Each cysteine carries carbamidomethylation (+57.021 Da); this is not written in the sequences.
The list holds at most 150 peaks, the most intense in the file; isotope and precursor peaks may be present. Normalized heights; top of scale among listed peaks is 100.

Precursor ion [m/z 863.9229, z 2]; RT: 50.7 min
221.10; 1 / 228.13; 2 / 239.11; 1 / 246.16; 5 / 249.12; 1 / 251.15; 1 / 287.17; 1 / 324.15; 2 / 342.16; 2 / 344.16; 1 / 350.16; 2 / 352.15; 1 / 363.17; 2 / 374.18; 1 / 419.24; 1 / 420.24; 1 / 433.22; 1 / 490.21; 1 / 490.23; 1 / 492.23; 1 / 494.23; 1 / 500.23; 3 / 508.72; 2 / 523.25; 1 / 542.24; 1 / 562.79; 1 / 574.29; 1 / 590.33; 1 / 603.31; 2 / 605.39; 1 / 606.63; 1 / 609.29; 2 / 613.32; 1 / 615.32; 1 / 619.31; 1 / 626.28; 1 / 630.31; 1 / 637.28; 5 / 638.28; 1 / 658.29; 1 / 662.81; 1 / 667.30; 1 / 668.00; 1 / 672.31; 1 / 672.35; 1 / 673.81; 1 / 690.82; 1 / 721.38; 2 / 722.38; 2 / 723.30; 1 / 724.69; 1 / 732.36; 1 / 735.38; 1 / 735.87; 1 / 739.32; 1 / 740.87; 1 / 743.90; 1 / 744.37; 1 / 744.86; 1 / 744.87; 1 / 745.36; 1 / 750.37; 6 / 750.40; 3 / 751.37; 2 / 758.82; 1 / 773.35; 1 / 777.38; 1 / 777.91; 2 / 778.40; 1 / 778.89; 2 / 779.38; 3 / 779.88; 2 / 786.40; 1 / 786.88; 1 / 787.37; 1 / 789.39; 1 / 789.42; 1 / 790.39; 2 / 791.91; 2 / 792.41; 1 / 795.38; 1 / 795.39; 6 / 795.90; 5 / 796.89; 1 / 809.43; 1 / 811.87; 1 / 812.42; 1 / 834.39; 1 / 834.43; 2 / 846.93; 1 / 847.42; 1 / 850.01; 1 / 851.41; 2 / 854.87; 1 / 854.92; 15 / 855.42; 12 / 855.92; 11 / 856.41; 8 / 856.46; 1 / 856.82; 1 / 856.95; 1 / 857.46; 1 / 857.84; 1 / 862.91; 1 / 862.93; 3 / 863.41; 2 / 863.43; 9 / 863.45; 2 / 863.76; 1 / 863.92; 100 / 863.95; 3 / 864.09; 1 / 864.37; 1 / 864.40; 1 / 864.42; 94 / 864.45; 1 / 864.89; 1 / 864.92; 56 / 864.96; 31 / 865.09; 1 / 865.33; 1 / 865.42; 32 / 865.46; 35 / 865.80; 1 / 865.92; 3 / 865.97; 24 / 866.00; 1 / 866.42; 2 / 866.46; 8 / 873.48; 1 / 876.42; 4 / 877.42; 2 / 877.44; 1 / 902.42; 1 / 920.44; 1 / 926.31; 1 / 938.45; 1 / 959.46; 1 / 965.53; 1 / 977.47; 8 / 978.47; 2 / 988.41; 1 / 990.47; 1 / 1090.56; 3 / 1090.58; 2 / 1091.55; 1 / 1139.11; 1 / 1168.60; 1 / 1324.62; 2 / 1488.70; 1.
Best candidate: HTFNHLTSWLEDAR
Assignment confidence: confident
Chemical formula: C77H111N23O23; Precursor mass error: +5.2 ppm; Bonds covered: 10 of 13; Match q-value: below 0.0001; Neutral mass: 1725.831 Da; Residues whose order the peaks leave open: F3-N4, E11-D12, A13-R14
Annotation:
221.10: b_2-H2O
239.11: b_2
246.16: y_2
251.15: internal-HL
344.16: y_3-NH3
363.17: internal-TFN
490.23: y_4
500.23: b_4
603.31: y_5
609.29: a_5
619.31: b_10++
637.28: b_5
638.28: b_5 isotope
662.81: y_11-NH3++
722.38: a_6
732.36: b_6-H2O
735.87: y_12-H2O++
744.87: y_12++
750.37: b_6
751.37: b_6 isotope
786.88: y_13-NH3++
789.39: y_6
795.39: y_13++
795.90: y_13++ isotope
834.39: b_7-NH3
851.41: b_7
854.92: p-H2O++
855.42: p-H2O++ isotope
855.92: p-H2O++ 2nd isotope
863.92: p++
876.42: y_7
877.42: y_7 isotope
920.44: b_8-H2O
938.45: b_8
959.46: y_8-H2O
977.47: y_8
978.47: y_8 isotope
1090.56: y_9
1324.62: y_11-NH3

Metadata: Sample organism: Adineta vaga. Experimental condition: material: whole animal soluble protein extract. The enzyme used for digestion was trypsin. Mass spectrometer: timsTOF Pro.